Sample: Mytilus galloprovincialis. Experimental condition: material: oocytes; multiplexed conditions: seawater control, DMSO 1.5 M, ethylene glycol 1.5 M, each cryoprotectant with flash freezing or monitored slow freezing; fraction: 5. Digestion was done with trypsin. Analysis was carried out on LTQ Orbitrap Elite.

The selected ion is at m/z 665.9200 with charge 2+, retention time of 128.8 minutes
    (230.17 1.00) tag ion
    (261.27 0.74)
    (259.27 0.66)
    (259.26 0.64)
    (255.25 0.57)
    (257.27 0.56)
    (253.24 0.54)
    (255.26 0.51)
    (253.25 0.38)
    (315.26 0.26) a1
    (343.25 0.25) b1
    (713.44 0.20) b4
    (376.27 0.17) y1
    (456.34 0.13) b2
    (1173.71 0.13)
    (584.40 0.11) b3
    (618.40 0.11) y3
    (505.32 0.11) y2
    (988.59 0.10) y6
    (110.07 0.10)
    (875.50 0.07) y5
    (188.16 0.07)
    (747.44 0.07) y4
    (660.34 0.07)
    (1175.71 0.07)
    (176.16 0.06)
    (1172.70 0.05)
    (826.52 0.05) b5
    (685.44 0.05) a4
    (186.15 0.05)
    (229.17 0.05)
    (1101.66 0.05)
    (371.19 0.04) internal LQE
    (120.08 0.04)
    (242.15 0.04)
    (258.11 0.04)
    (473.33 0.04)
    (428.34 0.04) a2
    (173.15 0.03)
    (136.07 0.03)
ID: [TMT6plex]-ILQELEK[TMT6plex] - 98%
Modified residues: a TMT 6/10/11-plex tag on the N-terminus and a TMT 6/10/11-plex tag on K7 | Intensity explained: 33% | Backbone bonds with an ion: 6 of 6 | Residues the ladder does not order: none